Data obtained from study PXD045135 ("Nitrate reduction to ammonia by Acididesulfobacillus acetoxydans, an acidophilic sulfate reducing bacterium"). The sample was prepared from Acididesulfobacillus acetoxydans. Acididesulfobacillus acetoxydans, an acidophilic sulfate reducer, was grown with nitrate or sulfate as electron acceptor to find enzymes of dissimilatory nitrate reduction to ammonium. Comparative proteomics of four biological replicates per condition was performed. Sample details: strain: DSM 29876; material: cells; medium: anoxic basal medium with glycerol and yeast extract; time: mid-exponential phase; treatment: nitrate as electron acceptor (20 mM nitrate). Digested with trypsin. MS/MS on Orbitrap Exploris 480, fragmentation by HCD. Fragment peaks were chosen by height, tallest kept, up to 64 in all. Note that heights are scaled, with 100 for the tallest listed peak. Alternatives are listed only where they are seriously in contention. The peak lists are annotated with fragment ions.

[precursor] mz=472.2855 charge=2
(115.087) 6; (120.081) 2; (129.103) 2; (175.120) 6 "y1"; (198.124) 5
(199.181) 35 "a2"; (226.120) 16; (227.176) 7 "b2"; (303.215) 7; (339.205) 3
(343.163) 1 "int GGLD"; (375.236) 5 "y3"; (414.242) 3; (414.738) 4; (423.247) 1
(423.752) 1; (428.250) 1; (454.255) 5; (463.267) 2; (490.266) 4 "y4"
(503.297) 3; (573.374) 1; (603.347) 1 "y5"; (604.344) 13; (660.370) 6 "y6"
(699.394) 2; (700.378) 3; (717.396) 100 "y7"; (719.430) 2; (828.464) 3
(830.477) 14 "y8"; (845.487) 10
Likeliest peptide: IIGGLDLSR
Chance of being right: 99%
Mass error: +7.0 ppm
Intensity explained: 65%
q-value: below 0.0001
Protein's organism: Acididesulfobacillus acetoxydans
Order not fixed by the main ion series: L7-S8